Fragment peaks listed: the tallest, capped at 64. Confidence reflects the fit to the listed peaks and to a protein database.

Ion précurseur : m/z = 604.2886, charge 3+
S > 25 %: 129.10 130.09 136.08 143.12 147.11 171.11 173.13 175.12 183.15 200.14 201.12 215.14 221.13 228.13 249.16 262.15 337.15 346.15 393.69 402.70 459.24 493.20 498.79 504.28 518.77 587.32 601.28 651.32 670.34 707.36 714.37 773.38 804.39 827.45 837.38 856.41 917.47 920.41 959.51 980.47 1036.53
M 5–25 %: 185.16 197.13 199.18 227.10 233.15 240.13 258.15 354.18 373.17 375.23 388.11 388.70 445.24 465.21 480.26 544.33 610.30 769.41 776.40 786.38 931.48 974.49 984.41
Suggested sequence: KEDVELIM(+15.99)GEM(+15.99)EISR 99%
Modifications: oxidation on M8 and oxidation on M11
Monoisotopic mass: 1809.8489 Da
Precursor error: -2.7 ppm
Bonds covered: 11 of 14
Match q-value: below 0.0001
From protein: Huntingtin-interacting protein K (hypk, B1WB51)
Precursor neutral mass: 1809.844 Da
Residues whose order the peaks leave open: K1-E2, V4-E5, G9-E10
Annotation:
714.37: b6
773.38: y7-CH4SO
837.38: y7
175.12: y1
601.28: b5
827.45: b7
920.41: y8-CH4SO
587.32: y5-CH4SO
651.32: y5
504.28: y4
262.15: y2
258.15: b2
984.41: y8
974.49: b8
375.23: y3
373.17: b3
240.13: b2-H2O

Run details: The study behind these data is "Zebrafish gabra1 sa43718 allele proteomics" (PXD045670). The sample analysed here came from Danio rerio. Sample conditions: material: whole brain homogenate. The sample was digested using trypsin. MS/MS acquired on Q Exactive.